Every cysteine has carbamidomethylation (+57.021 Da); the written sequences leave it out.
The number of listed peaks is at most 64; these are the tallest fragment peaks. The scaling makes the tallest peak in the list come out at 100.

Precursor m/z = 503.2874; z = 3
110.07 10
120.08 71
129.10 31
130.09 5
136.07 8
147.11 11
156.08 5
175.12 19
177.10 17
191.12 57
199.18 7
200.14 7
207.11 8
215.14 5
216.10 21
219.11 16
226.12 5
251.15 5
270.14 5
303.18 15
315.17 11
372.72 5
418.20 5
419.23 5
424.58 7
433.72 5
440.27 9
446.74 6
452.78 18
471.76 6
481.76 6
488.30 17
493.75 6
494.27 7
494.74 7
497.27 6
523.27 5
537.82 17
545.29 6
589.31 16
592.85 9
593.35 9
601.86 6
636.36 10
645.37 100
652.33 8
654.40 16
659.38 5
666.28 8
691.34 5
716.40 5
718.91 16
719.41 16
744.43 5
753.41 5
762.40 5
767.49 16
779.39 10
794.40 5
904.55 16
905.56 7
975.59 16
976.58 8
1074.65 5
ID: AFSQVAHLTLHKR
Confidence: very high, 99%
Other candidates: none close
Mods: none | Monoisotopic mass: 1506.8419 Da | Error: -1.0 ppm
Peaks accounted for:
immonium H	110.07
immonium F	120.08
y(1)	175.12
a(2)	191.12
internal-LT	215.14
internal-SQ	216.10
b(2)	219.11
internal-HL	251.15
internal-SQV	315.17
y(3)	440.27
y(7)++	452.78
y(8)++	488.30
y(10)-H2O++	592.85
y(10)-NH3++	593.35
y(10)++	601.86
y(11)-H2O++	636.36
y(11)++	645.37
y(5)	654.40
y(12)++	718.91
y(6)	767.49
y(7)	904.55
y(8)	975.59
y(9)	1074.65

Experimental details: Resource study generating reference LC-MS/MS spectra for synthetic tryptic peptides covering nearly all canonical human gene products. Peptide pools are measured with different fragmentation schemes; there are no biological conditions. Sample conditions: run type: standard. Fragmentation method: HCD. Origin: chemical peptide synthesis.